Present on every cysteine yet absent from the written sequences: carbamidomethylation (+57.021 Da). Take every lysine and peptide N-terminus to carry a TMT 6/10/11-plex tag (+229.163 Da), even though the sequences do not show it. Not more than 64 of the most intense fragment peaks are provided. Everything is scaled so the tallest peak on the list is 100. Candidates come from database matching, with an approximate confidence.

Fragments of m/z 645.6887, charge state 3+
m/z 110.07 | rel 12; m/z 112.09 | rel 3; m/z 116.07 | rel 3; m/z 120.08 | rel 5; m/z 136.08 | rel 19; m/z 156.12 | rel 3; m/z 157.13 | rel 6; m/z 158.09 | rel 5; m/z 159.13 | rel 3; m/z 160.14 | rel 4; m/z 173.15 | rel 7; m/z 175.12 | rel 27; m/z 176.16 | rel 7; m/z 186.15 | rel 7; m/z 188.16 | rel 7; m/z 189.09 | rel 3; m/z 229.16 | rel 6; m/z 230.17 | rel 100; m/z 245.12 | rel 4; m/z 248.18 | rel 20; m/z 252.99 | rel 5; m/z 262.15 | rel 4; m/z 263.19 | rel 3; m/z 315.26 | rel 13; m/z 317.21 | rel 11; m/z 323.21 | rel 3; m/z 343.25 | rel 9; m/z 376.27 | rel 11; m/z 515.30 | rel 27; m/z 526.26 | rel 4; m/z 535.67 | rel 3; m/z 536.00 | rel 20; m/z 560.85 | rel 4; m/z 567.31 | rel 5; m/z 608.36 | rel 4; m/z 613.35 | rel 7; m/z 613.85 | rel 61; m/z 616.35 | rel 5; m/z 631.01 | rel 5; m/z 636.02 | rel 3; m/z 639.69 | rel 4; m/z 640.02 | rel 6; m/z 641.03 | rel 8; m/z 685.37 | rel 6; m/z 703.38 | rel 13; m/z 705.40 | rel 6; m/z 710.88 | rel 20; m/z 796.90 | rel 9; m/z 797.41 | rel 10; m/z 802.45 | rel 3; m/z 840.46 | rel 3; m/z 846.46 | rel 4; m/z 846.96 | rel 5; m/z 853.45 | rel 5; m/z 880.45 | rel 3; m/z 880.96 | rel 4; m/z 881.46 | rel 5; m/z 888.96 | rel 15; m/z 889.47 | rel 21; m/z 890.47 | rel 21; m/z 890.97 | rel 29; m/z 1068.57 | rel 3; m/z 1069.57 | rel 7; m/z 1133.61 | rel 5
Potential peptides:
1. IGDTSVSYKYTSR (99%)
Modified residues: only the fixed ones
Monoisotopic mass: 1934.0515 Da
Mass error: -3.7 ppm
Share of listed intensity explained: 46%
Bond coverage: 8 of 12
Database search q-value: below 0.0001
Fragment ions: Imm-R-NH3 (112.09), Imm-Y (136.08), y1-NH3 (158.09), y1 (175.12), tag ion (230.17), y2-NH3 (245.12), y2 (262.15), a1 (315.26), b1 (343.25), b3 (515.30), y4 (526.26), y7²⁺ (567.31), b4 (616.35), precursor-H2O³⁺ (639.69), precursor-H2O³⁺ 13C (640.02), b5-H2O (685.37), b5 (703.38), b9²⁺ (705.40), y10²⁺ (710.88), y12²⁺ (796.90), y12²⁺ 13C (797.41), b6 (802.45), y7 (1133.61)

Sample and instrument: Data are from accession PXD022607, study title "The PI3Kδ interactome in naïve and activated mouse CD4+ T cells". Sample species: Mus musculus. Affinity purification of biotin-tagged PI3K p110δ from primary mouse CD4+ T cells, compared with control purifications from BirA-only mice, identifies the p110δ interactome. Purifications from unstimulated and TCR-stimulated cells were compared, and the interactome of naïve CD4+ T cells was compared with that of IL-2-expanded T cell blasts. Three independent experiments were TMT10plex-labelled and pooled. Sample conditions: material: CD4+ T cell blasts; extract: streptavidin affinity purification; mixed: p110δ-AviTag vs control pull-down, unstimulated vs TCR-stimulated. Proteolytic enzyme: trypsin. Mass spectrometer Q Exactive Plus, fragmentation HCD.